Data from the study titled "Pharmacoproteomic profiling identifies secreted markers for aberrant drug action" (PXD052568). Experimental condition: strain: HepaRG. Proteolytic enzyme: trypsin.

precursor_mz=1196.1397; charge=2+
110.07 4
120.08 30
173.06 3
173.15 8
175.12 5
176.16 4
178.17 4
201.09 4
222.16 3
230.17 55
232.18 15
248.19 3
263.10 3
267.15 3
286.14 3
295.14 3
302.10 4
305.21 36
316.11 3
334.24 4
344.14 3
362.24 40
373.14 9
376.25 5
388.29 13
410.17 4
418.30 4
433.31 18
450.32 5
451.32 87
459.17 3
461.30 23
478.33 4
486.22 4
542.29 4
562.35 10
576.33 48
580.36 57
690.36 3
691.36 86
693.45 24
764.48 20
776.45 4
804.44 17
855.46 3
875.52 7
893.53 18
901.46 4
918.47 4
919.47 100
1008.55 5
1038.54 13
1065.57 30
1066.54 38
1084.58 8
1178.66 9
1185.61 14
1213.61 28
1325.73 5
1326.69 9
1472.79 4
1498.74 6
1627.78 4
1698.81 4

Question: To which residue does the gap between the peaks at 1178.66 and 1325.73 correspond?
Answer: Subtraction gives 147.07, which matches the residue mass of phenylalanine (F) (147.07).

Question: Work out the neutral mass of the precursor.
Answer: 2390.265 Da, found by subtracting 1.00728 from the m/z and multiplying the difference by 2.

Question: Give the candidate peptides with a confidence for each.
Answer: [+304.2071]-GVDDLDFFIGDEAIEK[+304.2071]
ID confidence: very likely, 90%

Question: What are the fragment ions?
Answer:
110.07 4 n/a
120.08 30 immonium F
173.06 3 n/a
173.15 8 n/a
175.12 5 n/a
176.16 4 n/a
178.17 4 n/a
201.09 4 internal-EA
222.16 3 n/a
230.17 55 n/a
232.18 15 n/a
248.19 3 n/a
263.10 3 internal-DF
267.15 3 internal-FF-CO
286.14 3 internal-IGD
295.14 3 internal-FF
302.10 4 internal-GDE
305.21 36 whole tag
316.11 3 internal-DEA
334.24 4 a1
344.14 3 internal-DDL
362.24 40 b1
373.14 9 internal-GDEA
376.25 5 n/a
388.29 13 n/a
410.17 4 internal-DFF
418.30 4 n/a
433.31 18 a2
450.32 5 n/a
451.32 87 y1
459.17 3 internal-DDLD
461.30 23 b2
478.33 4 n/a
486.22 4 n/a
542.29 4 n/a
562.35 10 y2-H2O
576.33 48 b3
580.36 57 y2
690.36 3 n/a
691.36 86 b4
693.45 24 y3
764.48 20 y4
776.45 4 a5
804.44 17 b5
855.46 3 n/a
875.52 7 y5-H2O
893.53 18 y5
901.46 4 b6-H2O
918.47 4 n/a
919.47 100 b6
1008.55 5 y6
1038.54 13 a7
1065.57 30 y7
1066.54 38 b7
1084.58 8 n/a
1178.66 9 y8
1185.61 14 a8
1213.61 28 b8
1325.73 5 y9
1326.69 9 b9
1472.79 4 y10
1498.74 6 b11
1627.78 4 b12
1698.81 4 b13

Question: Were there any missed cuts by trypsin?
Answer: Zero missed sites.